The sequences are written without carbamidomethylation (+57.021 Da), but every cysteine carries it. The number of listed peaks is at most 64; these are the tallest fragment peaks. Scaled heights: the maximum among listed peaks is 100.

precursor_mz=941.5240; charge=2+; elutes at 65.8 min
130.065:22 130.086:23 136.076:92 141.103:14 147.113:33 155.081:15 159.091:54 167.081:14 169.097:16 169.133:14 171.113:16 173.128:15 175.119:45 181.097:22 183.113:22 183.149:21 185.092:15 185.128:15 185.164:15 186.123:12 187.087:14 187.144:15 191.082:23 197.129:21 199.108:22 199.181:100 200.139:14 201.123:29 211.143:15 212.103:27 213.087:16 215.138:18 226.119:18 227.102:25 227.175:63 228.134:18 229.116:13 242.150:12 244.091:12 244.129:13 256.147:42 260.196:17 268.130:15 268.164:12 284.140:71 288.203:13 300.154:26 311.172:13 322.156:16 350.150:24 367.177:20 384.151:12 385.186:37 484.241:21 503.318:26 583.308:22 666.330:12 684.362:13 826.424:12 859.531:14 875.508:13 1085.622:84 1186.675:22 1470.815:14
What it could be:
* LLADPWTPESGLVTAALK (prob. 90%)
Modifications: none; Matched intensity: 38%; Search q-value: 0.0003; Precursor neutral mass: 1881.033 Da; Residues the ladder does not order: A3-W6, P8-E9, S10-V13, T14-A16
Fragment assignments: 130.086 (y(1)-NH3+), 147.113 (y(1)+), 159.091 (immonium W), 199.181 (a(2)+), 226.119 (TAA-H2O internal), 227.175 (b(2)+), 244.129 (TAA internal), 260.196 (y(2)+), 300.154 (LAD internal), 367.177 (PWT-H2O internal), 385.186 (PWT internal), 484.241 (PESGL internal), 503.318 (y(5)+), 583.308 (PESGLV internal), 859.531 (y(9)+), 1085.622 (y(11)+), 1186.675 (y(12)+)

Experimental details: Digestion: trypsin. Fragmentation used: HCD.